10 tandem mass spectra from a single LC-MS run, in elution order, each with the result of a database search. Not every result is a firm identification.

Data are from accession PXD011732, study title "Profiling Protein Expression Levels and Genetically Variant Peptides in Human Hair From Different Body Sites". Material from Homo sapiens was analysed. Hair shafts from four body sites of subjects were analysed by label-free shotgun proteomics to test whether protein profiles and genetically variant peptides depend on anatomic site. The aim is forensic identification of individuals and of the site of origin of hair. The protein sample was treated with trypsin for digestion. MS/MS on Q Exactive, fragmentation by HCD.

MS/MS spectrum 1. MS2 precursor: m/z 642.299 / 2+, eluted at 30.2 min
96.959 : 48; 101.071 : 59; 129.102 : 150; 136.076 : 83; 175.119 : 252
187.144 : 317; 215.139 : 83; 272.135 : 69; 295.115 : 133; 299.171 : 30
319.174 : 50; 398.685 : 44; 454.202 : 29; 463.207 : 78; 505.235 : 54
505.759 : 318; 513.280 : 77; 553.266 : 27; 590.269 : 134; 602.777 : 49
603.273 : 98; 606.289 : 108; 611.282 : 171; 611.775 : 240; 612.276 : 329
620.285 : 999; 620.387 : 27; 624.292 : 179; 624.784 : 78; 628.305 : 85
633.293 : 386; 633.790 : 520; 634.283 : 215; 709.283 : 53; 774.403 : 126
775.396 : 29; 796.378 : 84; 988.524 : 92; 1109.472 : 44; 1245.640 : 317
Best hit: no confident match
Neutral mass: 1282.583 Da

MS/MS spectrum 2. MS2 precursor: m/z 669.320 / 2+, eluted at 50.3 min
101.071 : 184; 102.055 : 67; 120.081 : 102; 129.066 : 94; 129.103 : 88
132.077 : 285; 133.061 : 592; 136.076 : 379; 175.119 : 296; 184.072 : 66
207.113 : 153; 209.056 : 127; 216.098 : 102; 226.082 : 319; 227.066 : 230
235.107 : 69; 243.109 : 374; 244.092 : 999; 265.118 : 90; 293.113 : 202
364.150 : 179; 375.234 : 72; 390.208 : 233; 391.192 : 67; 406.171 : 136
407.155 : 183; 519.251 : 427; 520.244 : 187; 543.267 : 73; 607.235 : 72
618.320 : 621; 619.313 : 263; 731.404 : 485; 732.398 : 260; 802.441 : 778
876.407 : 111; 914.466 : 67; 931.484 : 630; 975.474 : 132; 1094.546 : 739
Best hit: N(+0.98)QYEALVETNR
Conf.: 0.90
Runners-up: NQ(+0.98)YEALVETNR [0.10]
Same sequence; the site is what is uncertain.
Neutral mass: 1336.625 Da
What each peak is (first sequence):
  101.071 Imm-Q
  102.055 Imm-E
  136.076 Imm-Y
  175.119 y1+
  216.098 a2+
  226.082 b2-H2O+
  227.066 b2-NH3+
  244.092 b2+
  265.118 internal YE-CO
  293.113 internal YE
  364.150 internal YEA
  390.208 y3+
  407.155 b3+
  519.251 y4+
  607.235 b5+
  618.320 y5+
  731.404 y6+
  802.441 y7+
  931.484 y8+
  1094.546 y9+

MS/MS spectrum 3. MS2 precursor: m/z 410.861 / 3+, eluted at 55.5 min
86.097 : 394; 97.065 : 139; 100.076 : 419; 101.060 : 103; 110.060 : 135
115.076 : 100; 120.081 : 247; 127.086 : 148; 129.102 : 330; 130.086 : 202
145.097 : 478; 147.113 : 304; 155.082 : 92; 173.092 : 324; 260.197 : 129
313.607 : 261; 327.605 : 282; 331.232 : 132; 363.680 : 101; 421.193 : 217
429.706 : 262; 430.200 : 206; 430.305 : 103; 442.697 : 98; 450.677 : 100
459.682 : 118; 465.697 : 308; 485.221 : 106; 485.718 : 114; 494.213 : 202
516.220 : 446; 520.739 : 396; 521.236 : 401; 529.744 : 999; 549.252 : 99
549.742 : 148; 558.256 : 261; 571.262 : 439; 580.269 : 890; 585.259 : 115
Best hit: ATAENEFVALK with a calcium ion in place of two protons (+37.947 Da); the site is not settled
Conf.: 0.90
Neutral mass: 1229.561 Da
What each peak is:
  86.097 Imm-L/I
  120.081 Imm-F
  129.102 y1-H2O+
  130.086 y1-NH3+
  145.097 a2+
  147.113 y1+
  155.082 b2-H2O+
  173.092 b2+
  260.197 y2+
  331.232 y3+
  430.305 y4+
  485.221 y8-H2O++
  485.718 y8-NH3++
  520.739 y9-H2O++
  521.236 y9-NH3++
  529.744 y9++
  571.262 y10-H2O++
  580.269 y10++

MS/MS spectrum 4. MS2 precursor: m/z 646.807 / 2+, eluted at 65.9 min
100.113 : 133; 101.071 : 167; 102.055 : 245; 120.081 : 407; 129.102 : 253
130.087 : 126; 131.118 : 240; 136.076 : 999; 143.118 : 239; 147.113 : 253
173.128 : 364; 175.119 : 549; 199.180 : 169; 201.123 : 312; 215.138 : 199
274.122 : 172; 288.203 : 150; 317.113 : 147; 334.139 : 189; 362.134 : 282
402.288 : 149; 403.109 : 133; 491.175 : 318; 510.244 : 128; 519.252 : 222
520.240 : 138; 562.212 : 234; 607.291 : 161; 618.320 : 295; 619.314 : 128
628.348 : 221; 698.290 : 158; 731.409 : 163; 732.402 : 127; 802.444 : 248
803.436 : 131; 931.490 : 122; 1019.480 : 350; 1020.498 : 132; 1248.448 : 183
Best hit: SQ(-17.03)YEALVETNR
Conf.: 0.60
Neutral mass: 1291.599 Da
What each peak is:
  102.055 Imm-E
  136.076 Imm-Y
  175.119 y1+
  334.139 a3+
  362.134 b3+
  491.175 b4+
  519.252 y4+
  562.212 b5+
  618.320 y5+
  731.409 y6+
  802.444 y7+
  931.490 y8+

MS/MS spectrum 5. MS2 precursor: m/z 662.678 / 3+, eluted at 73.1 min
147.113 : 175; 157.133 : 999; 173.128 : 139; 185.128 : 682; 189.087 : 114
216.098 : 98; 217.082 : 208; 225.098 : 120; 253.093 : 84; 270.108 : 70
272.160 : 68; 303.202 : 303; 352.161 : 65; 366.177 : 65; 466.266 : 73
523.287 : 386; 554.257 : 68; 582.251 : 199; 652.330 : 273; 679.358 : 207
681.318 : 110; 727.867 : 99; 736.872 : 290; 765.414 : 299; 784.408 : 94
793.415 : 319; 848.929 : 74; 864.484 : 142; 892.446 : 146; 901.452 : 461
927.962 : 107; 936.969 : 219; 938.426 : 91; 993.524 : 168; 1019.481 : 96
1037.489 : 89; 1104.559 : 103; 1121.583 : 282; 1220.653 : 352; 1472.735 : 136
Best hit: LASELDHVQEVLEGYK(+27.99)K
Conf.: 0.90
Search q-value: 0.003
Neutral mass: 1985.012 Da
What each peak is:
  147.113 y1+
  157.133 a2+
  185.128 b2+
  189.087 internal SE-CO
  217.082 internal SE
  225.098 internal DH-CO
  253.093 internal DH
  272.160 b3+
  303.202 y2+
  352.161 internal DHV
  366.177 internal LDH
  466.266 y3+
  523.287 y4+
  652.330 y5+
  679.358 y11++
  727.867 y12-H2O++
  736.872 y12++
  765.414 y6+
  784.408 y13-H2O++
  793.415 y13++
  848.929 y14-H2O++
  864.484 y7+
  892.446 y15-H2O++
  901.452 y15++
  927.962 y16-H2O++
  936.969 y16++
  993.524 y8+
  1104.559 y9-NH3+
  1121.583 y9+
  1220.653 y10+
  1472.735 y12+

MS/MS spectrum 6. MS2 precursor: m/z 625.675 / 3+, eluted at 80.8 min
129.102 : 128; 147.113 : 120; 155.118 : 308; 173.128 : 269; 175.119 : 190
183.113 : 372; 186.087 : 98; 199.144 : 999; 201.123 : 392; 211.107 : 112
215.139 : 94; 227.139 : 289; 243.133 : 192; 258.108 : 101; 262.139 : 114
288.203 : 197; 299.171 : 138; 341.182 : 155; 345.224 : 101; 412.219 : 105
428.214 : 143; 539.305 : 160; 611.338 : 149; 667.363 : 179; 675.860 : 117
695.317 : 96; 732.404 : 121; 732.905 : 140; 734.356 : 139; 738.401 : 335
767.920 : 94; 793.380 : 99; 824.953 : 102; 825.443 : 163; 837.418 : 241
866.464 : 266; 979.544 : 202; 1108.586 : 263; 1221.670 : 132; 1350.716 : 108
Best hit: (+26.02)-TVNALEIELQAQHNLR
Conf.: 0.80
Neutral mass: 1874.003 Da
What each peak is:
  175.119 y1+
  186.087 internal NA
  199.144 a2+
  215.139 internal LE-CO
  227.139 b2+
  243.133 internal LE
  288.203 y2+
  299.171 internal NAL
  341.182 b3+
  412.219 b4+
  428.214 internal NALE
  539.305 y4+
  611.338 y10++
  667.363 y5+
  675.860 y11++
  732.404 y12++
  732.905 y12++ isotope
  738.401 y6+
  767.920 y13++
  866.464 y7+
  979.544 y8+
  1108.586 y9+
  1221.670 y10+
  1350.716 y11+

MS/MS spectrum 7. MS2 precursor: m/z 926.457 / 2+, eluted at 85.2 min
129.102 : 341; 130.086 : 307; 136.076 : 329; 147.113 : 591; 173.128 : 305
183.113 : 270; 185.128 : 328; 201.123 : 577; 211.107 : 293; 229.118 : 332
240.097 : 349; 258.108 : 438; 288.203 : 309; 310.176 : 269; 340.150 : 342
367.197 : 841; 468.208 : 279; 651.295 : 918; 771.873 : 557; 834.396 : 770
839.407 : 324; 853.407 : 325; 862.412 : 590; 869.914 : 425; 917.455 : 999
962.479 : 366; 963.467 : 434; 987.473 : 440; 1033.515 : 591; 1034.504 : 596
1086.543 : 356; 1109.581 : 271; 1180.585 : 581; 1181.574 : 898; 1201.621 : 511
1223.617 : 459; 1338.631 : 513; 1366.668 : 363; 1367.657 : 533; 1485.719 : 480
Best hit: LASELDHVQEVLEGYK and a sodium ion in place of a proton (+21.982 Da), position not fixed by the fragments
Conf.: 0.90
Neutral mass: 1850.899 Da
What each peak is:
  129.102 y1-H2O+
  130.086 y1-NH3+
  136.076 Imm-Y
  147.113 y1+
  185.128 b2+
  201.123 internal LD-CO
  229.118 internal LD
  240.097 internal QE-H2O
  258.108 internal QE
  310.176 y2+
  367.197 y3+
  771.873 b14++
  834.396 y14++
  853.407 b15++
  869.914 y15++
  917.455 parent-H2O++
  987.473 y8+
  1086.543 y9+
  1338.631 y11+
  1485.719 b13+

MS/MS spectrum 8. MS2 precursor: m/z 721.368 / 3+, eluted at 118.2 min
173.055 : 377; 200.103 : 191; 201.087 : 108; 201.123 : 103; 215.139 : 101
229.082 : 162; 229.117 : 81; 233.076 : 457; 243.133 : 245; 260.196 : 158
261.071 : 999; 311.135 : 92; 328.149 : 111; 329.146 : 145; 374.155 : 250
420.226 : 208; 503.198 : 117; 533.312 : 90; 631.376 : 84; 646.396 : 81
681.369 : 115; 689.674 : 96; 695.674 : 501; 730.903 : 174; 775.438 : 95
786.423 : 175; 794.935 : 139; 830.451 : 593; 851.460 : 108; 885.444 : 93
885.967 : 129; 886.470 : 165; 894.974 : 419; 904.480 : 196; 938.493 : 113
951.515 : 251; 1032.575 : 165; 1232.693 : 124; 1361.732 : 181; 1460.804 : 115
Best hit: no reliable match
Neutral mass: 2161.082 Da

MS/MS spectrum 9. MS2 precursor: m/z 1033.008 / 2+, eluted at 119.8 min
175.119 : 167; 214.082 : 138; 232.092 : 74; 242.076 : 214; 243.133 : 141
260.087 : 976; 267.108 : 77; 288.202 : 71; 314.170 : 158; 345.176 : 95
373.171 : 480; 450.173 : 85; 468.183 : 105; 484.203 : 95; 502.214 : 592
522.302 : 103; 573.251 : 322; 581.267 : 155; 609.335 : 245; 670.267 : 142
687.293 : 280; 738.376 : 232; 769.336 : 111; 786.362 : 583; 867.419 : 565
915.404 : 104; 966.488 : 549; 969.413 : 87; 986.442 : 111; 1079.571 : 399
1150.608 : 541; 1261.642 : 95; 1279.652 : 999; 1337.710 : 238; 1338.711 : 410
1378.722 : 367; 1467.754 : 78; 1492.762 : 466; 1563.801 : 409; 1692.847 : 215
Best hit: SD(+57.02)LEANVEALVEESSFLR
Conf.: 0.45
Runners-up: (+57.02)-SDLEANVEALVEESSFLR [0.25]
Same sequence; the site is what is uncertain.
Neutral mass: 2064.001 Da
What each peak is (first sequence):
  175.119 y1+
  232.092 a2+
  242.076 b2-H2O+
  243.133 internal LE
  260.087 b2+
  288.202 y2+
  314.170 internal LEA
  345.176 a3+
  373.171 b3+
  484.203 b4-H2O+
  502.214 b4+
  522.302 y4+
  573.251 b5+
  609.335 y5+
  670.267 b6-NH3+
  687.293 b6+
  738.376 y6+
  769.336 b7-NH3+
  786.362 b7+
  867.419 y7+
  915.404 b8+
  966.488 y8+
  969.413 b9-NH3+
  986.442 b9+
  1079.571 y9+
  1150.608 y10+
  1261.642 y11-H2O+
  1279.652 y11+
  1378.722 y12+
  1492.762 y13+
  1563.801 y14+
  1692.847 y15+

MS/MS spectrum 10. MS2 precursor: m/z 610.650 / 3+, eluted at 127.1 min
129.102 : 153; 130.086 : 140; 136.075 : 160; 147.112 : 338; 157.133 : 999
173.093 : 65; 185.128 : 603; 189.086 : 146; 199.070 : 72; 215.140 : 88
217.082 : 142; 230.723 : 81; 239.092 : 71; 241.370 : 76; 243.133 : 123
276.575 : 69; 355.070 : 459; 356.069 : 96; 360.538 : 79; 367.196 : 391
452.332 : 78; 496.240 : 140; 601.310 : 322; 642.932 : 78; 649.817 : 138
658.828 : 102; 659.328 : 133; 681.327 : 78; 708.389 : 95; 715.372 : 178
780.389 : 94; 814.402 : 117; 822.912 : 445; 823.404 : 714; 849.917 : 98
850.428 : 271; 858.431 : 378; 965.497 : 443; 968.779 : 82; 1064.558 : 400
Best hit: LASELDHVQEVLEGYK
Conf.: 0.85
Neutral mass: 1828.928 Da
What each peak is:
  129.102 y1-H2O+
  130.086 y1-NH3+
  136.075 Imm-Y
  147.112 y1+
  157.133 a2+
  185.128 b2+
  189.086 internal SE-CO
  199.070 internal SE-H2O
  215.140 internal EL-CO
  217.082 internal SE
  243.133 internal EL
  367.196 y3+
  496.240 y4+
  601.310 y10++
  649.817 y11-H2O++
  658.828 y11++
  659.328 b12-NH3++
  708.389 y6+
  715.372 y12++
  814.402 y14-H2O++
  823.404 y14++
  849.917 y15-H2O++
  965.497 y8+
  1064.558 y9+